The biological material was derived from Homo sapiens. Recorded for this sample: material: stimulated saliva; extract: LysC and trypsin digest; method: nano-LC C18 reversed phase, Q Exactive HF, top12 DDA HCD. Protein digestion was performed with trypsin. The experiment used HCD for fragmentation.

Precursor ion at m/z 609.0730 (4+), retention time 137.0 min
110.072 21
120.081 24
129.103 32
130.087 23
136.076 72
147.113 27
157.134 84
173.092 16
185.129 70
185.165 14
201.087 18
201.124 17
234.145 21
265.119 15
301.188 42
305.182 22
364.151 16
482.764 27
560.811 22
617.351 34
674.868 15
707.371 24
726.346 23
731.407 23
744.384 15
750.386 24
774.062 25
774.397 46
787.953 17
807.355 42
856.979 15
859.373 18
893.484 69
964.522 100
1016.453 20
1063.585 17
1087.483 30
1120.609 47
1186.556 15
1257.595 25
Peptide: IAEYMNHLIDIGVAGFRIDASK
Probability correct: 0.50
Lower-ranked matches: IAEYMNHLIDIGVAGFRLDASK (0.50)
These differ only by I and L, which have the same mass.
Neutral mass: 2432.263 Da
Labelled peaks (first sequence): 110.072 is H immonium, 120.081 is F immonium, 129.103 is y(1)-H2O, 130.087 is y(1)-NH3, 136.076 is Y immonium, 147.113 is y(1), 157.134 is a(2), 173.092 is internal AE-CO, 185.129 is b(2), 201.087 is internal AE, 234.145 is y(2), 305.182 is y(3), 364.151 is internal AEY, 482.764 is y(9)++, 560.811 is y(11)++, 617.351 is y(12)++, 674.868 is y(13)++, 707.371 is y(19)+++, 731.407 is y(14)++, 750.386 is y(20)+++, 774.062 is y(21)+++, 774.397 is y(21)+++ isotope, 787.953 is y(15)++, 859.373 is b(7), 893.484 is y(8), 964.522 is y(9), 1063.585 is y(10), 1120.609 is y(11)